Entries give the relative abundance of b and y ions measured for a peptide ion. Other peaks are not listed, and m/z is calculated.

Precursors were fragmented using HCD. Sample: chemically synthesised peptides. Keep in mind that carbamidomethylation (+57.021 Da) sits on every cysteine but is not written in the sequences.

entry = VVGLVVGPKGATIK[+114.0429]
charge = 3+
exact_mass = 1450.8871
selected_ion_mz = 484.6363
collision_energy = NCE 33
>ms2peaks
199.144;40% b2
256.166;15% b3
261.156;100% y1
369.250;18% b4
374.240;18% y2
414.751;4% y7^2+
443.261;2% y8^2+
468.318;4% b5
475.287;4% y3
489.311;2% b11^2+
492.795;3% y9^2+
542.330;4% y10^2+
546.325;2% y4
598.872;15% y11^2+
603.346;4% y5
627.382;4% y12^2+
676.917;2% y13^2+
731.441;2% y6
828.494;28% y7
885.515;34% y8
977.614;2% b11
984.584;21% y9
1078.662;3% b12
1083.652;5% y10
END

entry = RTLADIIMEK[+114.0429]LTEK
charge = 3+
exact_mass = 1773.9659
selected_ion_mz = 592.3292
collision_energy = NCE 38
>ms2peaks
147.113;5% y1
276.155;4% y2
371.240;2% b3
377.203;11% y3
442.277;4% b4
490.287;9% y4
496.758;1% y7^2+
557.304;100% b5
670.388;56% b6
732.425;12% y5
783.472;20% b7
861.468;18% y6
914.513;4% b8
992.508;25% y7
1043.555;2% b9
1105.592;3% y8
END

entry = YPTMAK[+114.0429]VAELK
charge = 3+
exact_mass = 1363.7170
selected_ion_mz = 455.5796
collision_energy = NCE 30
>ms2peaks
147.113;42% y1
260.197;70% y2
261.123;20% b2
362.171;9% b3
389.239;18% y3
401.245;4% y6^2+
403.697;4% b6^2+
436.764;10% y7^2+
460.277;100% y4
493.212;5% b4
502.284;5% y8^2+
552.808;5% y9^2+
559.345;74% y5
564.249;13% b5
601.334;36% y10^2+
801.483;11% y6
806.387;6% b6
872.520;21% y7
1003.560;14% y8
1104.608;8% y9
END

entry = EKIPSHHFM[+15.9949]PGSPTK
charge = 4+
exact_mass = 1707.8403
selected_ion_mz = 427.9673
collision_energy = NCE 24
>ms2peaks
147.113;16% y1
173.110;13% y3^2+
216.626;4% y4^2+
248.160;14% y2
258.145;5% b2
293.663;37% y6^2+
326.171;4% b8^3+
345.213;59% y3
367.181;4% y7^2+
371.229;13% b3
375.183;26% b9^3+
407.534;1% b10^3+
414.529;2% y11^3+
415.219;13% b7^2+
426.541;5% b11^3+
432.245;55% y4
440.715;2% y8^2+
446.880;17% y12^3+
455.552;4% b12^3+
484.575;7% y13^3+
488.754;33% b8^2+
489.267;28% y5
509.245;5% y9^2+
527.273;2% y14^3+
562.271;49% b9^2+
577.774;10% y10^2+
586.320;100% y6
621.290;6% y11^2+
639.308;4% b11^2+
669.817;9% y12^2+
682.824;5% b12^2+
692.373;2% b6
733.355;1% y7
880.423;2% y8
END

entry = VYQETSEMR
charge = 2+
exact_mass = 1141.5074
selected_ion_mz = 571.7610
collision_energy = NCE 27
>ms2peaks
175.119;12% y1
263.139;32% b2
306.159;14% y2
312.145;6% y5^2+
391.198;9% b3
435.202;7% y3
440.695;27% y7^2+
520.240;8% b4
522.234;35% y4
623.282;41% y5
752.324;75% y6
880.383;100% y7
1043.446;13% y8
END

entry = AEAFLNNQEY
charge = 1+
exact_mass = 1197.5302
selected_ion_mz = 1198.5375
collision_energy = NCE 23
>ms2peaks
272.124;5% b3
419.193;11% b4
439.182;9% y3
532.277;20% b5
553.225;16% y4
646.320;31% b6
667.268;59% y5
760.362;47% b7
780.352;49% y6
888.421;83% b8
927.421;36% y7
998.458;34% y8
1017.464;100% b9
END

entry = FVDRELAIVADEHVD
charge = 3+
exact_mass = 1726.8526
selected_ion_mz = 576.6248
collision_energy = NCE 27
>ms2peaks
134.045;14% y1
370.172;8% y3
380.703;5% b6^2+
392.677;14% y7^2+
416.222;11% b7^2+
449.219;4% y8^2+
472.764;6% b8^2+
499.215;12% y4
522.298;3% b9^2+
614.242;26% y5
685.279;83% y6
741.365;14% y13^2+
760.399;11% b6
784.347;50% y7
831.436;100% b7
897.431;8% y8
944.520;71% b8
1043.588;5% b9
END

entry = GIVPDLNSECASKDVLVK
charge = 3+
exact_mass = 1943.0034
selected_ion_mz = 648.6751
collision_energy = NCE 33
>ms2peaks
147.113;27% y1
171.113;54% b2
246.181;20% y2
270.181;20% b3
359.265;15% y3
458.334;15% y4
573.361;6% y5
618.319;9% y11^2+
675.340;16% y12^2+
731.882;39% y13^2+
788.488;10% y7
789.396;33% y14^2+
837.922;100% y15^2+
859.525;8% y8
887.456;10% y16^2+
1019.555;14% y9
1148.598;9% y10
1235.630;14% y11
1349.673;8% y12
END

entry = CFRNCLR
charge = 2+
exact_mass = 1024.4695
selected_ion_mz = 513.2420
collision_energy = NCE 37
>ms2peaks
175.119;100% y1
288.203;17% y2
289.629;2% b4^2+
308.106;11% b2
359.693;9% y5^2+
369.644;14% b5^2+
433.227;8% y6^2+
448.234;23% y3
464.207;17% b3
562.277;77% y4
578.250;25% b4
738.281;42% b5
851.365;17% b6
END

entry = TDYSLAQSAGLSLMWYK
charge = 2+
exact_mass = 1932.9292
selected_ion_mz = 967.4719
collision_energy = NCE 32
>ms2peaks
147.113;51% y1
217.082;65% b2
310.176;63% y2
380.145;47% b3
467.177;45% b4
496.255;84% y3
580.261;17% b5
627.296;79% y4
642.326;15% y11^2+
651.298;19% b6
740.380;29% y5
779.357;15% b7
827.412;60% y6
866.389;11% b8
940.496;19% y7
997.518;79% y8
1068.555;62% y9
1155.587;100% y10
1283.645;42% y11
1354.682;87% y12
1467.766;20% y13
1554.798;13% y14
END

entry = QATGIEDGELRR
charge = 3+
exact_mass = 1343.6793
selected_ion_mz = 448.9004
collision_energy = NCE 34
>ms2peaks
175.119;24% y1
200.103;3% b2
222.656;18% y3^2+
315.688;100% y5^2+
373.201;21% y6^2+
437.723;47% y7^2+
444.304;3% y3
494.265;24% y8^2+
522.775;63% y9^2+
573.299;51% y10^2+
608.818;10% y11^2+
630.368;5% y5
745.395;3% y6
874.438;2% y7
END

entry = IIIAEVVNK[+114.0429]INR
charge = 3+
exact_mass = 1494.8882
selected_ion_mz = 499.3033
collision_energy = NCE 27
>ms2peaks
175.119;10% y1
227.175;71% b2
289.162;27% y2
322.696;4% y4^2+
340.259;5% b3
379.717;8% y5^2+
402.246;29% y3
411.297;2% b4
429.251;11% y6^2+
478.785;14% y7^2+
540.339;5% b5
543.307;26% y8^2+
578.825;55% y9^2+
635.367;100% y10^2+
639.408;5% b6
644.384;19% y4
691.909;16% y11^2+
758.427;77% y5
857.495;69% y6
956.564;31% y7
1085.606;21% y8
1156.643;15% y9
END